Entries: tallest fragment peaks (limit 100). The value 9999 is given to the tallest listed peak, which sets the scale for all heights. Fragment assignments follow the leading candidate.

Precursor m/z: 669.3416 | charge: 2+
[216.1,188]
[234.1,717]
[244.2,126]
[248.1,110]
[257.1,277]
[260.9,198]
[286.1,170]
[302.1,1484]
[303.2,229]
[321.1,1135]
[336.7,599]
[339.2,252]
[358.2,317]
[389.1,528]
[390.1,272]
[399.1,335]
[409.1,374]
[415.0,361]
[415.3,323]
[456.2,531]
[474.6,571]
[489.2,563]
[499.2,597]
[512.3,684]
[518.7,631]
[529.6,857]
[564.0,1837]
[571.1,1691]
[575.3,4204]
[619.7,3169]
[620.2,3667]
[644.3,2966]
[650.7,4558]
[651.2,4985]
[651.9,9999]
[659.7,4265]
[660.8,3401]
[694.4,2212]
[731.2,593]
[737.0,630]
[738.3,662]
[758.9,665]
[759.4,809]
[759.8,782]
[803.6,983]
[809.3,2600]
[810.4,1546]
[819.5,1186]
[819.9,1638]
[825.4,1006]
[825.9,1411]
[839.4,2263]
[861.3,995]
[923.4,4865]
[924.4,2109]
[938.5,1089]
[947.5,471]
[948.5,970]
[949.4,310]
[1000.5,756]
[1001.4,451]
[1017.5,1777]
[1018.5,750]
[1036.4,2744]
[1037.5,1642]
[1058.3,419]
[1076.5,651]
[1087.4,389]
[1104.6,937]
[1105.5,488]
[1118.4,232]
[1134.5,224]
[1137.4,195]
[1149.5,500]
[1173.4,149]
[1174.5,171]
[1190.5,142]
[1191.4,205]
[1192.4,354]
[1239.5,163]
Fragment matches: 216.1 -> y2-H2O; 234.1 -> y2; 302.1 -> b3; 321.1 -> y3; 415.3 -> b4; 512.3 -> b5-NH3; 518.7 -> y9++; 575.3 -> y10++; 644.3 -> b6; 694.4 -> y6; 809.3 -> y7; 810.4 -> y7 isotope; 923.4 -> y8; 924.4 -> y8 isotope; 1000.5 -> b9-NH3; 1001.4 -> b9-NH3 isotope; 1017.5 -> b9; 1036.4 -> y9; 1037.5 -> y9 isotope; 1087.4 -> b10-NH3; 1104.6 -> b10; 1105.5 -> b10 isotope; 1174.5 -> b11-NH3; 1191.4 -> b11
Rank 1: GMLLNDPYLSSK
Conf.: confident
Competing matches: none found
Modifications: none
Precursor error: -0.8 ppm
Cleavages seen: 8 of 11
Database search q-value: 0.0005
Source protein: Uncharacterized membrane protein TOS7 (TOS7, Q08157)
Protein positions: 203-214
Protein's organism: Saccharomyces cerevisiae
Observed mass: 1336.669 Da
Residues whose order the peaks leave open: G1-M2, P7-L9

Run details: Sample species: Saccharomyces cerevisiae. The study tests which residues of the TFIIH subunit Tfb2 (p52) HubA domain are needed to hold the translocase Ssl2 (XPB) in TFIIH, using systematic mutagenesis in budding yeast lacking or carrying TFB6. Recorded for this sample: material: Rad3-protein A immunoprecipitate (TFIIH) from whole-cell extract; medium: CSM minus leucine; extract: IgG pull-down, TEV elution, trypsin digest. Proteins were digested with trypsin. Mass spectrometer used: Orbitrap Eclipse. The fragment scans are low resolution (about ±0.5 m/z).